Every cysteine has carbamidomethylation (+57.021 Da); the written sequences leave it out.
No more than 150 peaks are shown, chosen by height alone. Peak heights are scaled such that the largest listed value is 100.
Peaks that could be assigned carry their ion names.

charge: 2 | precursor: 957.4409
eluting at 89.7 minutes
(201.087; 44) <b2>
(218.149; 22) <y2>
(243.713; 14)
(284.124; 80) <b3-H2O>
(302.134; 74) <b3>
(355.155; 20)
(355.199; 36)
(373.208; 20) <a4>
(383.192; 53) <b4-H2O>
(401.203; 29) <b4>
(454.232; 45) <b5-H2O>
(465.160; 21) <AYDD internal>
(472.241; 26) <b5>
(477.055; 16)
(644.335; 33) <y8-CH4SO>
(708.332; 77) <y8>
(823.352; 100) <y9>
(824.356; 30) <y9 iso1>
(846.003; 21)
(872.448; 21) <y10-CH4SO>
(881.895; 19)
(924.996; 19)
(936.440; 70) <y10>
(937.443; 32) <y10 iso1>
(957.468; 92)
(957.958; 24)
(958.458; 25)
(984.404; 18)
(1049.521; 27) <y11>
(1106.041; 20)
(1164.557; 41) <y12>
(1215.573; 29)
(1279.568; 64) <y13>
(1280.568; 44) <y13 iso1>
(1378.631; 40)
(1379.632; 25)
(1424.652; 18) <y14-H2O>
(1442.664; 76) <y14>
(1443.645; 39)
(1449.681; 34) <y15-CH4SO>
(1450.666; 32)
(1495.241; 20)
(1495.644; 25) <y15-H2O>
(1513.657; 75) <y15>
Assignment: AETVAYDDLLDGGSM(ox)AAAK, 0.99
Mods: oxidation on M15 | Molecular formula: C80H128N20O32S | Mass error: -2.7 ppm | Bonds covered: 11 of 18 | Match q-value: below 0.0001 | Protein: Ribosome-binding ATPase YchF (ychF, A0ABN3ZF30) | Protein's organism: Bacillus atrophaeus | Observed mass: 1912.867 Da

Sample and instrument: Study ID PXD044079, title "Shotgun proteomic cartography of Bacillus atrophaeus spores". Derived from Bacillus atrophaeus ATCC 9372. Recorded for this sample: strain: ATCC 9372; material: spores; extract: SDS-PAGE single band, trypsin digest. Proteolysis: trypsin. Instrument for these spectra: Q Exactive HF.